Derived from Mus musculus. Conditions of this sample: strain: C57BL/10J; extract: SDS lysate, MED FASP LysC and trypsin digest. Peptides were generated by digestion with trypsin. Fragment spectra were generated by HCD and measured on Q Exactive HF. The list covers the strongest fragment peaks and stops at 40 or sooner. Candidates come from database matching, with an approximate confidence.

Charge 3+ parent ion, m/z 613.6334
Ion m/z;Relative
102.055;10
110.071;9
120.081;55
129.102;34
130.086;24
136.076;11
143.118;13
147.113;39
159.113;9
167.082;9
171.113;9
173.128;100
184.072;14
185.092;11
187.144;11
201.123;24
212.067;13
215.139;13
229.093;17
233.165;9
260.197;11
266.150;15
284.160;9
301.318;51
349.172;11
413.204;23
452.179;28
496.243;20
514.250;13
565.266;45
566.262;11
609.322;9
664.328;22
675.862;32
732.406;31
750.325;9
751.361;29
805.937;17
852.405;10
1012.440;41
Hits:
- SLPSVETLGCTSVICSDK (confidence 98%)
Mods: none
Mass error: -1.0 ppm
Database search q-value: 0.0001
Neutral mass: 1837.878 Da
Order not shown by the fragments: S1-L2, P3-L8, G9-C10, S16-D17
Matched peaks:
ion	m/z
immonium E	102.055
y(1)-H2O	129.102
y(1)-NH3	130.086
internal-LG-CO	143.118
y(1)	147.113
internal-PS-H2O	167.082
internal-LG	171.113
a(2)	173.128
internal-PS	185.092
internal-TL-CO	187.144
b(2)	201.123
internal-TL	215.139
internal-PSV-H2O	266.150
internal-PSV	284.160
y(3)	349.172
internal-PSVE	413.204
y(4)	452.179
internal-PSVET	514.250
y(5)	565.266
y(6)	664.328
y(7)	751.361
y(8)	852.405
y(10)	1012.440